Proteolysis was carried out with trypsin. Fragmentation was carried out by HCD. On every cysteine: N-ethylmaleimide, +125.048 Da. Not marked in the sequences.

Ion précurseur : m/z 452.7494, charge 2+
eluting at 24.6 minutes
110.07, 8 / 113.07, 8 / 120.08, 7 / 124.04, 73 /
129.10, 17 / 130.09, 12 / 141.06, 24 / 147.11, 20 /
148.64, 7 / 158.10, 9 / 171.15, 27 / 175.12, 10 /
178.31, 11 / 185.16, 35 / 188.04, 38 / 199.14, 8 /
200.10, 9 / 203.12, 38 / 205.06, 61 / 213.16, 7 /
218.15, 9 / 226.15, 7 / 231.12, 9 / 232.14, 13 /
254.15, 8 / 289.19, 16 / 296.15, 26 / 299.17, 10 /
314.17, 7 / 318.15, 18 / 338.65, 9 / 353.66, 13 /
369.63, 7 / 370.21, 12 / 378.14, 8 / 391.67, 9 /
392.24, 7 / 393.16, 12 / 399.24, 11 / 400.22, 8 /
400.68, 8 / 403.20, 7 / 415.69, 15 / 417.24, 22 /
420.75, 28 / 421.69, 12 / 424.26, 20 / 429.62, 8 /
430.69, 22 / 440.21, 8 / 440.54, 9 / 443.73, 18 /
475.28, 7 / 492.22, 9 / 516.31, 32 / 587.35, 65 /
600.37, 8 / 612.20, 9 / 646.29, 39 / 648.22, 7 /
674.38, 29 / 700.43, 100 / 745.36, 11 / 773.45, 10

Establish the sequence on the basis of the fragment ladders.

The precursor m/z of 452.7494 at charge 2+ translates to a neutral mass of 903.484 Da.

y series, C-terminal residue first, counted from water plus a proton (19.018):
y1 147.11: +128.09 = K
y2 218.15: +71.04 = A
y3 289.19: +71.04 = A
y4 417.24: +128.05 = Q
y5 516.31: +99.07 = V
y6 587.35: +71.04 = A
y7 700.43: +113.08 = L/I
Last y ion to whole peptide (MH+): 204.06 = a mass that would fit G + M(+15.99)

b series, read from the N-terminus, starting from a proton (1.007):
b2 205.06: +204.05 = a mass that would fit G + M(+15.99)
b3 318.15: +113.09 = L/I

From these steps alone: [204.05 Da]LAVQAAK. Read L as L or I.

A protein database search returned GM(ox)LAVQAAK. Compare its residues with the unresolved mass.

204.05 Da is GM(ox), whose residues add up to 204.057.
Calculated mass 903.485 Da; observed 903.484 Da.

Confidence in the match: firm, 99%
Peak assignments: y1 = 147.11; y2 = 218.15; y3 = 289.19; y4 = 417.24; y5 = 516.31; y6 = 587.35; y7 = 700.43; b2 = 205.06; b3 = 318.15; y1-H2O = 129.10; y1-NH3 = 130.09; y4-H2O = 399.24; y4-NH3 = 400.22; b2-CH4SO = 141.06; b3-CH4SO = 254.15; prec-CH4SO^2 = 420.75; int(AVQ) = 299.17; int(AVQA) = 370.21